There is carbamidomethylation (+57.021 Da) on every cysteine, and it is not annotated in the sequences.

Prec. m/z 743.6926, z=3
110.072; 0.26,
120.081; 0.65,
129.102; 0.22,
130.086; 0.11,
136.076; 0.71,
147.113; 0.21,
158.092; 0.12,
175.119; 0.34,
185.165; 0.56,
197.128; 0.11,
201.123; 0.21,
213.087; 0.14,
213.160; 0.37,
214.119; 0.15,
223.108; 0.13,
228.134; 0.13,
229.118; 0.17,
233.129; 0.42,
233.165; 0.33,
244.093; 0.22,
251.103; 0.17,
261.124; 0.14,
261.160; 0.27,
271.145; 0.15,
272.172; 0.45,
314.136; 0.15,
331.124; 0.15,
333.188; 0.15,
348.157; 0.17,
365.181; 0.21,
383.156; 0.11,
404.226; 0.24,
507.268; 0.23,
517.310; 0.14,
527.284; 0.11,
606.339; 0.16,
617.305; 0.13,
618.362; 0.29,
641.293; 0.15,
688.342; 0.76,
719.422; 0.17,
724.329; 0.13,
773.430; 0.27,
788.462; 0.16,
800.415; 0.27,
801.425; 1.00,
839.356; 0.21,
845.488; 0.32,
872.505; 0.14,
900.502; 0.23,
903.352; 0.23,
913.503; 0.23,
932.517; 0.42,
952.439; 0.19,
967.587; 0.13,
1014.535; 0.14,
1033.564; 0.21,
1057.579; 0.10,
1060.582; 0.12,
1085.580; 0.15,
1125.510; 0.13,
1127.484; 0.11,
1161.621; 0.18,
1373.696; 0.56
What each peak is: 120.081 -> immonium F | 129.102 -> y1-H2O | 130.086 -> y1-NH3 | 136.076 -> immonium Y | 147.113 -> y1 | 348.157 -> y2-NH3 | 365.181 -> y2 | 617.305 -> b5 | 641.293 -> y4 | 688.342 -> b6 | 724.329 -> y5-CH4SO | 773.430 -> a7 | 801.425 -> b7 | 839.356 -> y6-CH4SO | 872.505 -> a8 | 900.502 -> b8 | 903.352 -> y6 | 952.439 -> y7-CH4SO | 1014.535 -> b9 | 1057.579 -> a10 | 1085.580 -> b10
First choice: YRPAEAIVNAQIDM(ox)FEW(diox)K
Estimated probability: 0.90
PTMs: oxidation on M14 and dioxidation on W17
Theoretical neutral mass: 2228.0572 Da
Precursor error: -0.6 ppm
Backbone bonds with an ion: 10 of 17
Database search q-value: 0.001
Measured neutral mass: 2228.056 Da
Order not fixed by the main ion series: Y1-E5, Q11-I12, D13-M14, F15-E16

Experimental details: Species in the dataset: Spodoptera frugiperda and Trichoplusia ni. Enzymatic digestion was performed using trypsin. Fragment peaks have been charge-reduced to 1+ wherever their charge could be determined.